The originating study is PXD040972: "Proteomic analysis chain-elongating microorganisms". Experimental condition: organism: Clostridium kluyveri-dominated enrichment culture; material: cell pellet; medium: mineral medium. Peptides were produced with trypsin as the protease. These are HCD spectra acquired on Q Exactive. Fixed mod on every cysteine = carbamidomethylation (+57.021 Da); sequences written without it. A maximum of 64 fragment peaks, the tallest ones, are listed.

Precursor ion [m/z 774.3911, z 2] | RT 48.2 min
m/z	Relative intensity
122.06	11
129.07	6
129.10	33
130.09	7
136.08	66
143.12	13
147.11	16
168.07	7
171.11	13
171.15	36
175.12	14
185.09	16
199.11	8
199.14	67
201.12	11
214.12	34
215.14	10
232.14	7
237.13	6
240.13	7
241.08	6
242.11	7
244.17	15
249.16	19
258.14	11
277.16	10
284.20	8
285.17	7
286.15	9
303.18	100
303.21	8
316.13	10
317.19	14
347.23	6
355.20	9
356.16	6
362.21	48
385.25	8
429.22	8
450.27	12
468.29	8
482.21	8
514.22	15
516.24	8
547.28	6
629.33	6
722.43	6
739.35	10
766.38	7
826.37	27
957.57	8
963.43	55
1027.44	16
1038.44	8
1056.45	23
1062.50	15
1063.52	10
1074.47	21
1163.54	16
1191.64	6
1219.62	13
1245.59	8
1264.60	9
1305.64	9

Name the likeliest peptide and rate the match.
GLITTVHSYTGDQR (confidence 99%)

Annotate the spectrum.
| m/z | ion |
|---|---|
| 175.12 | y_1 |
| 303.18 | y_2 |
| 739.35 | y_6 |
| 826.37 | y_7 |
| 963.43 | y_8 |
| 482.21 | y_8++ |
| 1062.50 | y_9 |
| 1163.54 | y_10 |
| 1264.60 | y_11 |
| 171.11 | b_2 |
| 284.20 | b_3 |
| 385.25 | b_4 |
| 722.43 | b_7 |
| 285.17 | y_2-H2O |
| 286.15 | y_2-NH3 |
| 468.29 | b_5-H2O |
| 143.12 | a_2 |
| 136.08 | Imm-Y |

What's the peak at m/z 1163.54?
The signal at m/z 1163.54 is annotated y_10: the last 10 residues (TVHSYTGDQR), charge 1+.

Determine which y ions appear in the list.
y1, y2, y6, y7, y8, y9, y10 and y11.

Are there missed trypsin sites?
Missed cleavages: none.

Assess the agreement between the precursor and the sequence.
Theoretical m/z = 774.3943, thus error = -4.1 ppm.